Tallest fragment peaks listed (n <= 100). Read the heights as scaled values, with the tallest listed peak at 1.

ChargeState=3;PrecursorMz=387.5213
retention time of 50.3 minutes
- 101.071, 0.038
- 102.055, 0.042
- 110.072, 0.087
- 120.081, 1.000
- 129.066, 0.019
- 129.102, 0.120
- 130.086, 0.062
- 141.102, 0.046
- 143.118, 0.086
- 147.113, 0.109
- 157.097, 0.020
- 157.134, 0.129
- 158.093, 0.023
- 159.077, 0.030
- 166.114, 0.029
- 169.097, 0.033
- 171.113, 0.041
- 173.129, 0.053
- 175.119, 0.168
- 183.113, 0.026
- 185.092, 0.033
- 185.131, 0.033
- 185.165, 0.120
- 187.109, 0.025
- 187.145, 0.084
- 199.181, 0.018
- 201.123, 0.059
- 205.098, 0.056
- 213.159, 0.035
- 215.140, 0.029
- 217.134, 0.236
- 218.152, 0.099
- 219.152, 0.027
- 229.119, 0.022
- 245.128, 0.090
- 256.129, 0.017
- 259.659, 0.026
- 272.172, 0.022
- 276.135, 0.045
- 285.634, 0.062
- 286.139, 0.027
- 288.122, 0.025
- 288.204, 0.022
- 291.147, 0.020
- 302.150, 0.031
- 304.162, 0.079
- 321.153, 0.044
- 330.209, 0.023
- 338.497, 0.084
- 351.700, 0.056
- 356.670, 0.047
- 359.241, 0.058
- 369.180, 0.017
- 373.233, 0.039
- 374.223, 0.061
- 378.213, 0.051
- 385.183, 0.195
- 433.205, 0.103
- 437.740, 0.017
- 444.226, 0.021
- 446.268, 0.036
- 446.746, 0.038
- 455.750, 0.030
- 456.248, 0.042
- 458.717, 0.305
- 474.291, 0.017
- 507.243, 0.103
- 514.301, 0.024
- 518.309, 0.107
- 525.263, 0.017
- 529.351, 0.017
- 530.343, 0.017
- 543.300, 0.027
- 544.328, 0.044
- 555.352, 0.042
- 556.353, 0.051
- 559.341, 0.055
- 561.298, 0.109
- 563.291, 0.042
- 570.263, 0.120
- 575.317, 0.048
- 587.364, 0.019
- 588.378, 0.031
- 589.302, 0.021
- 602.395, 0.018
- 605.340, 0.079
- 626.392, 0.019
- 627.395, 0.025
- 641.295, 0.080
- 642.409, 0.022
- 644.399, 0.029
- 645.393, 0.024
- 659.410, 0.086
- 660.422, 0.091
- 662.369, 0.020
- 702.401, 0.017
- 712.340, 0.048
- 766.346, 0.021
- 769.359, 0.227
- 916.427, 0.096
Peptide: FPFGAAHEER - firm
Calculated monoisotopic mass: 1159.5411 Da
Mass error: +0.9 ppm
Cleavages seen: 9 of 9
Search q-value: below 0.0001
Order taken from the database: none
Fragment matches: int. GA-28 (101.071), E immonium (102.055), H immonium (110.072), F immonium (120.081), int. GA (129.066), y1-17 (158.093), y1 (175.119), int. FG (205.098), a2 (217.134), b2 (245.128), int. FGA (276.135), y4^2 (285.634), int. PFG (302.150), y2 (304.162), y5^2 (321.153), y9^3 (338.497), y6^2 (356.670), y7^2 (385.183), y3 (433.205), int. PFGAA (444.226), y8^2 (458.717), y9^2 (507.243), y4 (570.263), y5 (641.295), y6 (712.340), y7 (769.359), y8 (916.427)

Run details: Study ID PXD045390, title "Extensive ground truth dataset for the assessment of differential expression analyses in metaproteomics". Peptides were generated by digestion with trypsin. Run on Orbitrap Exploris 480, fragmented with HCD.